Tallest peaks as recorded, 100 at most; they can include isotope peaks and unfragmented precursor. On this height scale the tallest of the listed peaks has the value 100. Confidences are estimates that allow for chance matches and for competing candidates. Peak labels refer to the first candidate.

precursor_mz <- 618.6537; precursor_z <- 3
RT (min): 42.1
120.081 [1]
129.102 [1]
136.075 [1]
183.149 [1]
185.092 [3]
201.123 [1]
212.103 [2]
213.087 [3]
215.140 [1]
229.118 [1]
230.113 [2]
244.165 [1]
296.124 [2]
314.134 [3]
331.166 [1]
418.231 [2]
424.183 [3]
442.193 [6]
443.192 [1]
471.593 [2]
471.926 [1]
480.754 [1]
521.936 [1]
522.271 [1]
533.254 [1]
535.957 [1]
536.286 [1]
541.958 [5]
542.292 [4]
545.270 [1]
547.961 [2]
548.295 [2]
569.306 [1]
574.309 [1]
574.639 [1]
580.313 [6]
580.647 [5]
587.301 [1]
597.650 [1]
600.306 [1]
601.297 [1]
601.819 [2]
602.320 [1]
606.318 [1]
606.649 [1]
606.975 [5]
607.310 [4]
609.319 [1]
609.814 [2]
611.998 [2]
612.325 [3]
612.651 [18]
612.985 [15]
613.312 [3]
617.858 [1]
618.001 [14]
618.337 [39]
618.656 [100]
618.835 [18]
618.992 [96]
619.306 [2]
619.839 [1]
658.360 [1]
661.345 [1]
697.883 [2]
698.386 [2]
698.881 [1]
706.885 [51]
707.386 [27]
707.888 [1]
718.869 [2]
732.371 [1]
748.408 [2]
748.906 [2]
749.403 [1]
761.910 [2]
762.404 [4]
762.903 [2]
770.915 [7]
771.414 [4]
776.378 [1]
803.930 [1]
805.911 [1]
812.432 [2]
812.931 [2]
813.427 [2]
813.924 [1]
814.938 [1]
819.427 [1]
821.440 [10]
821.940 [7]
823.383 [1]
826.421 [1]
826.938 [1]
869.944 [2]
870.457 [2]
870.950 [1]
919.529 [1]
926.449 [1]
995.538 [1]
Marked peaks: y2 +PK = 244.165, y4 +SS = 418.231, y5 +D = 533.254, y6 +K = 661.345, y7 +D = 776.378, y9++ +AL = 480.754, y10++ +E = 545.270, y11++ +L = 601.819, y12++ +I = 658.360, y13++ +P = 706.885, y14++ +Q = 770.915, y15++ +T = 821.440, y15+++ = 547.961, y16+++ +P = 580.313, b2 +DP = 213.087, b3 +T = 314.134, b4 +Q = 442.193, b13++ = 718.869, y1-H2O = 129.102, y13-H2O++ = 697.883, y14-H2O++ = 761.910, y14-NH3++ = 762.404, y15-H2O++ = 812.432, b3-H2O = 296.124, b4-H2O = 424.183, a2 = 185.092, precursor-H2O+++ = 612.651, precursor+++ = 618.656, internal LD-CO = 201.123, internal TQ-H2O = 212.103, internal LD = 229.118, internal TQ = 230.113, b4 isotope = 443.192, y15+++ isotope = 548.295, y16+++ isotope = 580.647, y11++ isotope = 602.320, precursor-H2O+++ isotope = 612.985, precursor+++ isotope = 618.992, y13-H2O++ isotope = 698.386, y13-H2O++ 2nd isotope = 698.881, y13++ isotope = 707.386, y13++ 2nd isotope = 707.888, y14-NH3++ isotope = 762.903, y14++ isotope = 771.414, y15-H2O++ isotope = 812.931, y15-H2O++ 2nd isotope = 813.427, y15-H2O++ 3rd isotope = 813.924, y15++ isotope = 821.940
Candidate peptides:
#1 DPTQPILEALDKDSSPK - confident
PTMs: none
Calculated monoisotopic mass: 1852.9418 Da
Cleavages seen: 13 of 16
Measured neutral mass: 1852.939 Da

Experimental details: Recorded for this sample: run type: standard. Method used for fragmentation: HCD. The peptides are synthetic standards.